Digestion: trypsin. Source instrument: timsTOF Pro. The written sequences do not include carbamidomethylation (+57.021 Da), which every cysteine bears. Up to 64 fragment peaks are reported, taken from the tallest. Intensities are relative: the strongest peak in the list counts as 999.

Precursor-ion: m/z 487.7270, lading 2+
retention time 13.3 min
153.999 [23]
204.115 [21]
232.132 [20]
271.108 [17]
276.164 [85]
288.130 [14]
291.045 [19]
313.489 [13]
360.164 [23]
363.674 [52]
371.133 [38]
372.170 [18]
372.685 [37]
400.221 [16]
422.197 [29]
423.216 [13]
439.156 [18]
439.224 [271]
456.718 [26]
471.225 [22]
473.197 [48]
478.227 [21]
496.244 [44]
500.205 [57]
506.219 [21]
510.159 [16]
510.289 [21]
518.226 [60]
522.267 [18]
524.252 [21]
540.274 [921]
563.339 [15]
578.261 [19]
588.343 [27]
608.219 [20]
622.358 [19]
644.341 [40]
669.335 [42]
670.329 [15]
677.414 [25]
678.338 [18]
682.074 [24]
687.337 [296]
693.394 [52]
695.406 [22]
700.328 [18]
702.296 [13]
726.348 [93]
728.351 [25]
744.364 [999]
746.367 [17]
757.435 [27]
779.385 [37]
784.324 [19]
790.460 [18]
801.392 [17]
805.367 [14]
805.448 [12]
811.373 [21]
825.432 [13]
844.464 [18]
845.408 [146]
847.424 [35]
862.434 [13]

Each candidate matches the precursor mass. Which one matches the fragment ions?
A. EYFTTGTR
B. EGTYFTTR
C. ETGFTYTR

C

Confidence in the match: firm, 99%
Fragment ions: 276.164 (y2) | 439.224 (y3) | 540.274 (y4) | 687.337 (y5) | 744.364 (y6) | 372.685 (y6 2+) | 845.408 (y7) | 422.197 (y3-NH3) | 522.267 (y4-H2O) | 669.335 (y5-H2O) | 726.348 (y6-H2O) | 363.674 (y6-H2O 2+) | 518.226 (b5-H2O)